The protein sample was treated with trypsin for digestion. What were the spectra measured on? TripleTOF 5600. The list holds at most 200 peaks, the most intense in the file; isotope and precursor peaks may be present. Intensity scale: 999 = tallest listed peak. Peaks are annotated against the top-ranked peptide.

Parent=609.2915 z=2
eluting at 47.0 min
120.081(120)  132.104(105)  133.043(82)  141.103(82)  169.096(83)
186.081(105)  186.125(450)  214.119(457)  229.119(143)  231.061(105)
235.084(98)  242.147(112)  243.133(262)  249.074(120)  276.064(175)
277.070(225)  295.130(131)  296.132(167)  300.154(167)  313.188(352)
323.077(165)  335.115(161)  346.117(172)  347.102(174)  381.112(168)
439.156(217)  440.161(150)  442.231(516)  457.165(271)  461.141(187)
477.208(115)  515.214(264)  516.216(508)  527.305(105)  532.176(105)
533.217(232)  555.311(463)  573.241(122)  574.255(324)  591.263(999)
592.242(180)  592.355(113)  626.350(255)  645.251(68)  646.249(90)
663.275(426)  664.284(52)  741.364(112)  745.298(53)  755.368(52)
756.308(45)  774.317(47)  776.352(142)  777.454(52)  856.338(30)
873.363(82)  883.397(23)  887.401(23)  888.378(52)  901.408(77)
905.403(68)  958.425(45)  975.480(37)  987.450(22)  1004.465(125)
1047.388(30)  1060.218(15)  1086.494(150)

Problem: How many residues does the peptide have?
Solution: Peptide length = 11 residues.

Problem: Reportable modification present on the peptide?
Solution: Yes: carbamidomethylation on C8.

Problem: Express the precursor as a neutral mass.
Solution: 1216.568 Da. Working: subtract the proton mass 1.00728 from the m/z, then multiply by 2.

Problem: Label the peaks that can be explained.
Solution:
| m/z | ion |
|---|---|
| 132.104 | y1 +L |
| 477.208 | y4 +C(+57.02)GQ |
| 592.242 | y5 +D |
| 663.275 | y6 +A |
| 776.352 | y7 +I |
| 905.403 | y8 +E |
| 1004.465 | y9 +V |
| 214.119 | b2 +NV |
| 313.188 | b3 +V |
| 442.231 | b4 +E |
| 555.311 | b5 +I |
| 626.350 | b6 +A |
| 741.364 | b7 +D |
| 901.408 | b8 +C(+57.02) |
| 958.425 | b9 +G |
| 1086.494 | b10 +Q |
| 242.147 | y2-H2O |
| 243.133 | y2-NH3 |
| 300.154 | y3-NH3 |
| 646.249 | y6-NH3 |
| 887.401 | y8-H2O |
| 888.378 | y8-NH3 |
| 987.450 | y9-NH3 |
| 883.397 | b8-H2O |
| 186.125 | a2 |
| 229.119 | internal VE |
| 276.064 | internal DC(+57.02) |
| 346.117 | internal C(+57.02)GQ |
| 347.102 | internal ADC(+57.02) |
| 461.141 | internal DC(+57.02)GQ |
| 133.043 | imm(C(cam)) |
| 664.284 | y6+i |

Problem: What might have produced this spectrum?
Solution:
- NVVEIADC(+57.02)GQL | fairly high